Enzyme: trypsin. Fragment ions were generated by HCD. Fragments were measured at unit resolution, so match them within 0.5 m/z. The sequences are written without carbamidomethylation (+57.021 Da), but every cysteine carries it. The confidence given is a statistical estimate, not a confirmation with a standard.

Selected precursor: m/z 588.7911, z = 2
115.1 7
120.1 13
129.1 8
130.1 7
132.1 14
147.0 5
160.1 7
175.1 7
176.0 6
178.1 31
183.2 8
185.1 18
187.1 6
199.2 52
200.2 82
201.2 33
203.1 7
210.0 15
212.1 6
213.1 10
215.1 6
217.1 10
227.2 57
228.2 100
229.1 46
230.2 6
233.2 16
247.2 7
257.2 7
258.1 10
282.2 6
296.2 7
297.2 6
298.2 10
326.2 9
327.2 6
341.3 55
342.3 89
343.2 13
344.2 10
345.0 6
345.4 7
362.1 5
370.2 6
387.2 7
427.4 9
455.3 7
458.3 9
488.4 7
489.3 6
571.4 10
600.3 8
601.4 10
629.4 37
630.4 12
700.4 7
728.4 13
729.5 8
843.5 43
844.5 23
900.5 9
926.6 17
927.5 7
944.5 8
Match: DRDLEVDTTL - good, 90%
Modifications: none
Intensity explained: 17%
Order not shown by the fragments: D1-D3, L4-E5
Peak annotations: 132.1 y1; 233.2 y2; 370.2 b3-NH3; 387.2 b3; 601.4 a5; 629.4 b5; 630.4 b5 iso1; 728.4 b6; 843.5 b7; 844.5 b7 iso1; 944.5 b8